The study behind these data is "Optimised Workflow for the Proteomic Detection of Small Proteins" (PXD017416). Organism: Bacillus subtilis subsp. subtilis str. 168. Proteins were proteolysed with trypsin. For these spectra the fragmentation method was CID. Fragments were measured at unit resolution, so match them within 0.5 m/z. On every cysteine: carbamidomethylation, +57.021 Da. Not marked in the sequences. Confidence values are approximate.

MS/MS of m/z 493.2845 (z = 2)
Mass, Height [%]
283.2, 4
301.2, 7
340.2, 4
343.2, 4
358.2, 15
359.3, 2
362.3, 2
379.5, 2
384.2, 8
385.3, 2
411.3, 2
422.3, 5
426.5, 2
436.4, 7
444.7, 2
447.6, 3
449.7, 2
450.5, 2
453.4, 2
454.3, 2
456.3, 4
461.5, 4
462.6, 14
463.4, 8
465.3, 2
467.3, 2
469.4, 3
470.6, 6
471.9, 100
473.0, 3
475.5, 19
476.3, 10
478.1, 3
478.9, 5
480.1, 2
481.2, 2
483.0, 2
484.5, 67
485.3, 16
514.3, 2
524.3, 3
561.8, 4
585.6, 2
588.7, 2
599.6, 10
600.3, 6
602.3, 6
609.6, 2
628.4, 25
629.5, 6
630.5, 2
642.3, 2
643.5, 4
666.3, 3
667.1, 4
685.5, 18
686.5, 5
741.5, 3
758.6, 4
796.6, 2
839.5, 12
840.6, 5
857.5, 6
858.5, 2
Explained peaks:
- y3, 301.2
- y4, 358.2
- y6, 602.3
- b3, 384.2
- b5, 628.4
- b6, 685.5
- b8, 839.5
- y3-H2O, 283.2
- y4-H2O, 340.2
- y7-NH3, 741.5
- a4, 469.4
- parent-H2O^2, 484.5
- y4 iso1, 359.3
- b3 iso1, 385.3
- b5 iso1, 629.5
- b6 iso1, 686.5
- b8 iso1, 840.6
Putative IDs:
#1 [+43.0058]-ALRIMGPGK [0.85]
Mods: carbamylation on the N-terminus
Elemental formula: C42H76N14O11S
Theoretical neutral mass: 984.5539 Da
Intensity explained: 39%
Bond coverage: 4 of 8
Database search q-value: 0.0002
Organism: Bacillus subtilis
Neutral mass: 984.554 Da